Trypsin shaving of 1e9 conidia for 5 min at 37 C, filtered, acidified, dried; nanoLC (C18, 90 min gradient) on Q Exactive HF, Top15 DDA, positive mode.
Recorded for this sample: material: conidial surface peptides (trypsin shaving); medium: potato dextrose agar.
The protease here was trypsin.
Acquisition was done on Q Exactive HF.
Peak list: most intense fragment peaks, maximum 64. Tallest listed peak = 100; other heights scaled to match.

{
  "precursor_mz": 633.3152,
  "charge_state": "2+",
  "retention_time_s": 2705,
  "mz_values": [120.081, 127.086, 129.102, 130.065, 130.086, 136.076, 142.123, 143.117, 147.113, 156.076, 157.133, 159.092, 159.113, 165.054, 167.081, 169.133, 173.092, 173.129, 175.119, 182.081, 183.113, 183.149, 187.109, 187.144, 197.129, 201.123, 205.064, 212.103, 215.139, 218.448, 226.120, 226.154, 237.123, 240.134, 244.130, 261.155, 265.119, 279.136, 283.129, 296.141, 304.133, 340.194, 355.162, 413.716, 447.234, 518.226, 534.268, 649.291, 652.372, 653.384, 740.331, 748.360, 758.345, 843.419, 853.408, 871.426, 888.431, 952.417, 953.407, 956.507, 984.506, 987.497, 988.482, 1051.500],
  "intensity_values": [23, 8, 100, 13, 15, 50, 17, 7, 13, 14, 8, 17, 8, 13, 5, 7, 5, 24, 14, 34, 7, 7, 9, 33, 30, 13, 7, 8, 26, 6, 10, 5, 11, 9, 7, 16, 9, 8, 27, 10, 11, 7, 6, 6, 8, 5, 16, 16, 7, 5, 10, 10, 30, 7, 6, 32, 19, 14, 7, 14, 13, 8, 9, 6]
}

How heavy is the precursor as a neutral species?
Neutral mass: 1264.616 Da; formula: (m/z − 1.00728) × 2.

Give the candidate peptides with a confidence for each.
{"ITVGM[+15.9949]VDSWNK": 0.99}

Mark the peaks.
y1+ +K 147.113, y2+ +N 261.155, y3+ +W 447.234, y4+ +S 534.268, y5+ +D 649.291, y6+ +V 748.360, y8+ +GM[+15.9949] 952.417, b2+ +IT 215.139, y1-H2O+ 129.102, y1-NH3+ 130.086, y2-NH3+ 244.130, b2-H2O+ 197.129, a2+ 187.144, int VGM[+15.9949] 304.133, immonium W 159.092

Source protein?
glucan 1,3-beta-glucosidase (AFUA_1G11460, Q4WSV9, Aspergillus fumigatus), residues 146 to 156.